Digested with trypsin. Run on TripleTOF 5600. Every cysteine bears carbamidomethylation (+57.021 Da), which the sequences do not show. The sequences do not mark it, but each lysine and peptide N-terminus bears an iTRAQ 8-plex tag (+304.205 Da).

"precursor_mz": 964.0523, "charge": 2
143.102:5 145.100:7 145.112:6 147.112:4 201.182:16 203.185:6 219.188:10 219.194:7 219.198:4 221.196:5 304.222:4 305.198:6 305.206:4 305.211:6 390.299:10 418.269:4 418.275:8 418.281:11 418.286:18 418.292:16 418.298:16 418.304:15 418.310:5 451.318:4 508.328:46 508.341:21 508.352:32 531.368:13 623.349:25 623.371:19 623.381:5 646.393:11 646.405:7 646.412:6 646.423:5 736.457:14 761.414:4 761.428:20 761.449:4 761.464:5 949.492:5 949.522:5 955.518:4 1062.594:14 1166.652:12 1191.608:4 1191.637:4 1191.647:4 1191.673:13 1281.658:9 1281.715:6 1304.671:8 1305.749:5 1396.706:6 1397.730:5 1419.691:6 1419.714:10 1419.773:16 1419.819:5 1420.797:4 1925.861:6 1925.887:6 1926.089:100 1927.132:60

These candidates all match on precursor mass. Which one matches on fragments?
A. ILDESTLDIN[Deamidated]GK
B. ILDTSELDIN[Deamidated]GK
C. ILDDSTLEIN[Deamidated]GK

C, namely ILDDSTLEIN[Deamidated]GK.

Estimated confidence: 0.99
Annotation:
508.34,y2
761.43,b4
623.37,y3
418.30,b1
1419.77,b10
736.46,y4
1062.59,b7
1166.65,y8
390.30,a1
646.41,b3
1396.71,y10
305.21,tag ion
949.52,b6
1191.64,b8
955.52,prec-NH3²⁺
451.32,y1